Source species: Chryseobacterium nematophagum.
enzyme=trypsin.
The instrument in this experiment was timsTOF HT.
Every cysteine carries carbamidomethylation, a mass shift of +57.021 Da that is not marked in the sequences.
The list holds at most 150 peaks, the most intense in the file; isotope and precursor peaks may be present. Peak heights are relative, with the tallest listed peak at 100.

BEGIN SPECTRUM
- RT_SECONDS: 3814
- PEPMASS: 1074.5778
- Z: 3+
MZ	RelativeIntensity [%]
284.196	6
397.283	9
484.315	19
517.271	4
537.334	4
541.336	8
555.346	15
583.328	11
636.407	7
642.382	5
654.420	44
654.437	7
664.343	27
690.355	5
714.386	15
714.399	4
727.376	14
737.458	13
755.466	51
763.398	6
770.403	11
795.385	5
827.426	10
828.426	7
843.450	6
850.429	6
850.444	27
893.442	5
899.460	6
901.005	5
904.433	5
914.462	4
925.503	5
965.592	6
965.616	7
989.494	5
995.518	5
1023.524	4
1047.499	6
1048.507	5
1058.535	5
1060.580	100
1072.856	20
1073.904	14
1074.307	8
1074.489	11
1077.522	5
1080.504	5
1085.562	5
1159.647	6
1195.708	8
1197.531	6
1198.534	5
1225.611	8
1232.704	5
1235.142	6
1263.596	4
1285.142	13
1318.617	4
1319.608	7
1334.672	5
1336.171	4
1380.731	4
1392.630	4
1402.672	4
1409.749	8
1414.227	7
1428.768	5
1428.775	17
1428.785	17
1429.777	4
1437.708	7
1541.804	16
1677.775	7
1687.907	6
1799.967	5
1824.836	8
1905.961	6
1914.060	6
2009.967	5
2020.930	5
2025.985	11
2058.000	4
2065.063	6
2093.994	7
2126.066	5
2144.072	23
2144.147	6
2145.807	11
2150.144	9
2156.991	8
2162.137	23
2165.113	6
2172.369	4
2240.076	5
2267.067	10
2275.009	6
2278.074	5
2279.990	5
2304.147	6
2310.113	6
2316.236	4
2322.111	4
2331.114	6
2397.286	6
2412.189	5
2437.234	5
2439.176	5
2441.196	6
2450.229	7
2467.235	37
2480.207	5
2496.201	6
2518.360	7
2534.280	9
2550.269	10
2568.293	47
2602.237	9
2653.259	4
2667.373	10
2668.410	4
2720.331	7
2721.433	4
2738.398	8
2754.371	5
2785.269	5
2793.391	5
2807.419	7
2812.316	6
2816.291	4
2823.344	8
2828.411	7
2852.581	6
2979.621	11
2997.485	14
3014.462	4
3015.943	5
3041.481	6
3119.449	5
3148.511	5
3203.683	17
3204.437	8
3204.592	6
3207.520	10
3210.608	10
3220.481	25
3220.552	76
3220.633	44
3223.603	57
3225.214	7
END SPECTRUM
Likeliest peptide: AVLISAVTPIMVQNENNPNGVPISVFNDIR
Confidence: 0.99
Mods: none
Theoretical neutral mass: 3220.6914 Da
Precursor error: +6.2 ppm
Backbone bonds with an ion: 16 of 29
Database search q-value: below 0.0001
Protein: Alpha/beta hydrolase (D1632_10980, A0A3M7LDE8)
Residues: 116-145
Species: Chryseobacterium nematophagum
Observed mass: 3220.712 Da
Order not shown by the fragments: A1-L3, P9-I10, Q13-N16, P18-G20, P22-I23, S24-V25, N27-R30
Explained peaks: b3 284.196 | b4 397.283 | b5 484.315 | y4 517.271 | b6-H2O 537.334 | b6 555.346 | b7-H2O 636.407 | b7 654.420 | y5 664.343 | y13++ 714.386 | b8-H2O 737.458 | b8 755.466 | y7 850.444 | b10 965.592 | y9 1060.580 | y10 1159.647 | b12 1195.708 | y22-NH3++ 1225.611 | y13-H2O 1409.749 | y14 1541.804 | y18-NH3 2009.967 | y19 2126.066 | b21-H2O 2144.147 | b21 2162.137 | y20-NH3 2240.076 | y22-NH3 2450.229 | y22 2467.235 | y23-H2O 2550.269 | y23 2568.293 | y24 2667.373 | y25 2738.398 | y26-H2O 2807.419